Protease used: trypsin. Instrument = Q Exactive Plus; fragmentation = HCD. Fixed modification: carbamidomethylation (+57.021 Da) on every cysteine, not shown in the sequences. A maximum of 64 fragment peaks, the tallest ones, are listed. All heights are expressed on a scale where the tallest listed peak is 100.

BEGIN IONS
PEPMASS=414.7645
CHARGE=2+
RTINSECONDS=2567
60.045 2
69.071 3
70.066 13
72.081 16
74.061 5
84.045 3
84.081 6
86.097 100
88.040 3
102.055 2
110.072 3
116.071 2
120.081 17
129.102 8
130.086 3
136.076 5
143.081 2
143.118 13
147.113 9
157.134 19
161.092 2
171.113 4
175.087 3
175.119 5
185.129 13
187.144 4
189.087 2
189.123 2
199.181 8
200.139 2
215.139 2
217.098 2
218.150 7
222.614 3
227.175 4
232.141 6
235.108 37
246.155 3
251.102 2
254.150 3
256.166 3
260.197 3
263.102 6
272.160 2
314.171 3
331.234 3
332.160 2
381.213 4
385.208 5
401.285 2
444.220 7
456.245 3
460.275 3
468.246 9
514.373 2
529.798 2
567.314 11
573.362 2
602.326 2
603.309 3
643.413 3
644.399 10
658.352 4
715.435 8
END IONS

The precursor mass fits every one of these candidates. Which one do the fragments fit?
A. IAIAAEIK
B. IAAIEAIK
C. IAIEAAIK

B. Counting the matched b and y ions gives 6 for A, 9 for B and 6 for C.

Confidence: near certain
Fragment ions:
* 86.097 = Imm-L/I
* 157.134 = a2
* 185.129 = b2
* 644.399 = y6
* 147.113 = y1
* 129.102 = y1-H2O
* 715.435 = y7
* 84.081 = Imm-K-NH3
* 385.208 = internal AAIE
* 130.086 = y1-NH3
* 460.275 = y4
* 314.171 = internal AIE
* 84.045 = Imm-E-H2O
* 256.166 = b3
* 260.197 = y2
* 331.234 = y3
* 102.055 = Imm-E
* 573.362 = y5